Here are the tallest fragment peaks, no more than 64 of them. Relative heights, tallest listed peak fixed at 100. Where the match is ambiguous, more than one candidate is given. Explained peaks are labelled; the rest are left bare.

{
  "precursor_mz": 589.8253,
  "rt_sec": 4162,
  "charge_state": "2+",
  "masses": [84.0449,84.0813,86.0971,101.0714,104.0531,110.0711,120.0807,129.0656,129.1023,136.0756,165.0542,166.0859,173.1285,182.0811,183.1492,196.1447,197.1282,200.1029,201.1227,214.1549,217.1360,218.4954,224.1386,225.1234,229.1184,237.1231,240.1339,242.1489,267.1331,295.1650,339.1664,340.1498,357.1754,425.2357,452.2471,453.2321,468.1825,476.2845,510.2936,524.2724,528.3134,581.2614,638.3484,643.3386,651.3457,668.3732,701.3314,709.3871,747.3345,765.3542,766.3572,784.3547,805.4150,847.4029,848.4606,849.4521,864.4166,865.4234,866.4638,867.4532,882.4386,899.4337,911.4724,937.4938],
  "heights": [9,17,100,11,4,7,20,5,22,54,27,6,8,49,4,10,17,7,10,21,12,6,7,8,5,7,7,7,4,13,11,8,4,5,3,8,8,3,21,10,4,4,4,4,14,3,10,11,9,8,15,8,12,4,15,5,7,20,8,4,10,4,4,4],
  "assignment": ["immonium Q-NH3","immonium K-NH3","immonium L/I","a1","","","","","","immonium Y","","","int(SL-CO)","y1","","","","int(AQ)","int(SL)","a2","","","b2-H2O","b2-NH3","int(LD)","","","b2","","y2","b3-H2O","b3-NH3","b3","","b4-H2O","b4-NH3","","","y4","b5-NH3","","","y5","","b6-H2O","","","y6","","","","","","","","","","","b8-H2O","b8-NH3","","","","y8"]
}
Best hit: QLDLAQKSLY - secure
Mods: none | Formula: C53H87N13O17 | Precursor error: +1.5 ppm | Cleavages seen: 7 of 9 | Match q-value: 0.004

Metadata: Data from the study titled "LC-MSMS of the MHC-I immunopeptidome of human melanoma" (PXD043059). The biological material was derived from Homo sapiens. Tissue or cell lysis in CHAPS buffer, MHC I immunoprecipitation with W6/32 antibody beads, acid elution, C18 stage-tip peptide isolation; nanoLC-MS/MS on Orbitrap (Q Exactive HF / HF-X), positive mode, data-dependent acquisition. No protease was added before measurement.